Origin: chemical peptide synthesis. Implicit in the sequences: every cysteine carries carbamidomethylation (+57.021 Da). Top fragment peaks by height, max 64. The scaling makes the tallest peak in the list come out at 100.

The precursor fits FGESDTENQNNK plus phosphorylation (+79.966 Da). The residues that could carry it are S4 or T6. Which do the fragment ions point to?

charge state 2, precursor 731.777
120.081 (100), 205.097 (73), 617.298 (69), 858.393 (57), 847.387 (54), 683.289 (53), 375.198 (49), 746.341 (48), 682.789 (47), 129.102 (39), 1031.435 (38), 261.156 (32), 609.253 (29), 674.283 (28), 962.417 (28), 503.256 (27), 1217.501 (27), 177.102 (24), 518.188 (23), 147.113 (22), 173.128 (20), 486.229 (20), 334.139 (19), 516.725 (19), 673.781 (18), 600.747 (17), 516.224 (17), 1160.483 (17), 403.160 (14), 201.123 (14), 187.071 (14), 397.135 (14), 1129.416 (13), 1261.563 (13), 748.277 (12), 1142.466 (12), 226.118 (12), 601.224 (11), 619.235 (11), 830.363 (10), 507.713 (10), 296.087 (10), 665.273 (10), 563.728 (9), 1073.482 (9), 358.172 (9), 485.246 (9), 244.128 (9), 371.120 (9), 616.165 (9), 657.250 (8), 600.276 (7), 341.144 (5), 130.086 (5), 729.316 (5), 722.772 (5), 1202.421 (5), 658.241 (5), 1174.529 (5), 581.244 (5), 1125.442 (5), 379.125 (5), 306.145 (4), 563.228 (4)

Compatible with b(5) at 616.165, y(7) at 847.387 and y(8) at 962.417: S4. Not compatible: T6. Site = S4; peptide = FGES(+79.97)DTENQNNK.

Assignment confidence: 0.99
Peak labels: 120.081 = imm(F), 129.102 = y(1)-H2O, 130.086 = y(1)-NH3, 147.113 = y(1), 177.102 = a(2), 187.071 = internal GE, 205.097 = b(2), 244.128 = y(2)-NH3, 261.156 = y(2), 306.145 = a(3), 334.139 = b(3), 358.172 = y(3)-NH3, 375.198 = y(3), 403.160 = b(4)-H3PO4, 485.246 = y(4)-H2O, 486.229 = y(4)-NH3, 503.256 = y(4), 516.224 = y(9)-H3PO4²⁺, 516.725 = y(9)-H3PO4²⁺ isotope, 518.188 = b(5)-H3PO4, 600.276 = y(5)-NH3, 609.253 = y(11)-H3PO4²⁺, 616.165 = b(5), 617.298 = y(5), 619.235 = b(6)-H3PO4, 658.241 = y(11)²⁺, 682.789 = p-H3PO4²⁺, 683.289 = p-H3PO4²⁺ isotope, 722.772 = p-H2O²⁺, 729.316 = y(6)-NH3, 746.341 = y(6), 748.277 = b(7)-H3PO4, 830.363 = y(7)-NH3, 847.387 = y(7), 962.417 = y(8), 1031.435 = y(9)-H3PO4, 1129.416 = y(9), 1160.483 = y(10)-H3PO4, 1217.501 = y(11)-H3PO4